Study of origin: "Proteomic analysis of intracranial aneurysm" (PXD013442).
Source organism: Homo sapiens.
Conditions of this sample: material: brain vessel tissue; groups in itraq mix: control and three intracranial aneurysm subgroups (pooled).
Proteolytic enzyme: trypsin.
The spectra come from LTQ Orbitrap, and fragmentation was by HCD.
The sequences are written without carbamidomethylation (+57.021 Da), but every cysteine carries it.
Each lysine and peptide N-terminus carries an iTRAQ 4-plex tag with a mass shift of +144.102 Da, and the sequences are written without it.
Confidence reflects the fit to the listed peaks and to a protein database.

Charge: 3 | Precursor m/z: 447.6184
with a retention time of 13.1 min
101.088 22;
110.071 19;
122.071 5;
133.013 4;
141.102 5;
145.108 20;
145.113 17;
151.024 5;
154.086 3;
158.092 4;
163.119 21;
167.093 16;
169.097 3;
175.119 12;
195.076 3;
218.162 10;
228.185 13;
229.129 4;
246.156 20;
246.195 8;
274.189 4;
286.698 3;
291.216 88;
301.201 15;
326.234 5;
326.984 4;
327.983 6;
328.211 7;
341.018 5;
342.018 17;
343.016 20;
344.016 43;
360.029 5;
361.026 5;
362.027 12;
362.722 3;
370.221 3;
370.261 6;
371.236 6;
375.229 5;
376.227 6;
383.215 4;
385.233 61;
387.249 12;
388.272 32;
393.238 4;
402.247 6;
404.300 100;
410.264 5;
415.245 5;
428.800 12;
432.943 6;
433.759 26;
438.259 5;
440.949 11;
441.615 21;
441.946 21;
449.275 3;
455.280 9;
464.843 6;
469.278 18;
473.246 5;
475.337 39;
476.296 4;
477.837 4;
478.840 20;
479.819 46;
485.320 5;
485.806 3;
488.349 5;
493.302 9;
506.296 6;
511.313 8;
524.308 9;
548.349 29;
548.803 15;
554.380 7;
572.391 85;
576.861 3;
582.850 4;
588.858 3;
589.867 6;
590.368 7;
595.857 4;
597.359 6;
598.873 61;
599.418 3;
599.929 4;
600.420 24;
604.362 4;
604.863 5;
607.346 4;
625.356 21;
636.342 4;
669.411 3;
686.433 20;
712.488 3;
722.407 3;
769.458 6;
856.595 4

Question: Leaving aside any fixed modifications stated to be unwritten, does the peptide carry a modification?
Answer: The answer is no.

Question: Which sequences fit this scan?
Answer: THKNPALK [99%]

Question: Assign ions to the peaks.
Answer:
- 110.07: imm. H
- 141.10: int PA-CO
- 169.10: int PA
- 218.16: a1+
- 246.16: b1+
- 274.19: y1-NH3+
- 286.70: y4++
- 291.22: y1+
- 328.21: b3++
- 376.23: b4-H2O++
- 383.22: b2+
- 385.23: b4++
- 387.25: int KN
- 404.30: y2+
- 410.26: int HK
- 433.76: b5++
- 441.62: prec-H2O+++
- 441.95: prec-NH3+++
- 469.28: b6++
- 475.34: y3+
- 479.82: y6++
- 524.31: int HKN
- 548.35: y7++
- 554.38: y4-H2O+
- 572.39: y4+
- 669.41: y5-NH3+
- 686.43: y5+
- 769.46: b4+

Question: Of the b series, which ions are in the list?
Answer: b1, b2, b3, b4, b5 and b6.

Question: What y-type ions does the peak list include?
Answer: y1, y2, y3, y4, y5, y6 and y7.

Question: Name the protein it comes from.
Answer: Adenylyl cyclase-associated protein 1 (CAP1, Q01518), residues 280 to 287.

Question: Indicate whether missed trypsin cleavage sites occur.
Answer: 1, namely after K3.